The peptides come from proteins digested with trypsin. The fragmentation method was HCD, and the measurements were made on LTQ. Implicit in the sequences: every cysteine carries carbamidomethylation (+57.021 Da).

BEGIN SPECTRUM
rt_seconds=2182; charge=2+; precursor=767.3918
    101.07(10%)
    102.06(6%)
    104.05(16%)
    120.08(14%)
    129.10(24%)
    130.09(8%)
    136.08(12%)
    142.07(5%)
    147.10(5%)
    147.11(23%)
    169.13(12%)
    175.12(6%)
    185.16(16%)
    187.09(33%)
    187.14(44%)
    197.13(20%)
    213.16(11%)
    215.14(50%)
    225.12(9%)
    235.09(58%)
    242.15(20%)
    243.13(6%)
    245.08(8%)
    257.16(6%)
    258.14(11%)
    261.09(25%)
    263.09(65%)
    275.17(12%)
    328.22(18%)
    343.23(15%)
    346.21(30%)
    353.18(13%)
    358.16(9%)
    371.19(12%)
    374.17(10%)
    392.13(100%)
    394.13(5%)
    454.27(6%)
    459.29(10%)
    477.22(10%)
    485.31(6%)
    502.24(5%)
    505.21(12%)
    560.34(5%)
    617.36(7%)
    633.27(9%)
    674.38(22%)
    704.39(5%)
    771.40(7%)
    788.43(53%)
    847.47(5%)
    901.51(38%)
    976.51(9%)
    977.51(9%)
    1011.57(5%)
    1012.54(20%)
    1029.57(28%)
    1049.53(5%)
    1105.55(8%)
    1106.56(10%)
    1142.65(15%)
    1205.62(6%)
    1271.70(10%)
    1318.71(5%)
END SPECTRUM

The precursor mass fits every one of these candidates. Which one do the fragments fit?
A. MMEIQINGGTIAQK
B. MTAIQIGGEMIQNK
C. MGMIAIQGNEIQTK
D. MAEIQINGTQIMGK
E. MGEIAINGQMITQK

Choose A, MMEIQINGGTIAQK. The b and y ion matches total 16 for A, 1 for B, 1 for C, 1 for D and 3 for E.

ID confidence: high
Interpreted peaks:
mz,ion
101.07,imm(Q)
102.06,imm(E)
104.05,imm(M)
129.10,y1-H2O+
130.09,y1-NH3+
147.11,y1+
187.14,internal TI-CO
197.13,internal TI-H2O
215.14,internal TI
225.12,internal EI-H2O
235.09,a2+
242.15,internal IQ
243.13,internal EI
245.08,b2-H2O+
257.16,y2-H2O+
258.14,y2-NH3+
261.09,internal ME
263.09,b2+
275.17,y2+
346.21,y3+
353.18,internal EIQ-H2O
371.19,internal EIQ
374.17,internal MEI
392.13,b3+
459.29,y4+
477.22,a4+
505.21,b4+
560.34,y5+
617.36,y6+
633.27,b5+
674.38,y7+
771.40,y8-NH3+
788.43,y8+
901.51,y9+
1011.57,y10-H2O+
1012.54,y10-NH3+
1029.57,y10+
1142.65,y11+
1271.70,y12+